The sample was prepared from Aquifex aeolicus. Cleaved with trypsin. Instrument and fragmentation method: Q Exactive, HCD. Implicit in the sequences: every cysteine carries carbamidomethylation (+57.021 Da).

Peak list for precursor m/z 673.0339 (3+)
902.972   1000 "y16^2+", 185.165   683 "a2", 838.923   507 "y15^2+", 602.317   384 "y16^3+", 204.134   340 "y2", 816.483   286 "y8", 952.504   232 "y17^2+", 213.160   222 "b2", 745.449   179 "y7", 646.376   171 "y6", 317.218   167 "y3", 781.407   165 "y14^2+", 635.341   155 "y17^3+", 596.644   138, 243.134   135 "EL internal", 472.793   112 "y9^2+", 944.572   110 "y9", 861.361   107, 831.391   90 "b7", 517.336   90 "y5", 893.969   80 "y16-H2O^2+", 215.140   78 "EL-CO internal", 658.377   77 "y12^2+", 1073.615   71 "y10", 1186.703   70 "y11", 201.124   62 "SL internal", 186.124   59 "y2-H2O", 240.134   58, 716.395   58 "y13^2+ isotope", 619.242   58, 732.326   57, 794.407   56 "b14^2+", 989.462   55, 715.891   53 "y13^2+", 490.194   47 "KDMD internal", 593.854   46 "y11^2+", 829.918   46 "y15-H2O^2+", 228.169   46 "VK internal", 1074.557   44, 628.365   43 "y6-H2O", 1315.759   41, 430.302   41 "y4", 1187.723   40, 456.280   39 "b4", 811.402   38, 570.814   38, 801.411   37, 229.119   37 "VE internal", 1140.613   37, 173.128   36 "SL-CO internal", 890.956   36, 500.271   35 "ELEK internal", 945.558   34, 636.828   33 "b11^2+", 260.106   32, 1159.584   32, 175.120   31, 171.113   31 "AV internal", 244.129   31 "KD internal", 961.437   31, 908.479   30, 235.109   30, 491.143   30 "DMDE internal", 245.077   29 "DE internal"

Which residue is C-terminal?
Lysine [K].

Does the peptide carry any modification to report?
No, nothing to report.

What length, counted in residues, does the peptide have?
18 amino acid residues.

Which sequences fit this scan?
  IVKDMDELEKAVESLLGK (confident, 99%)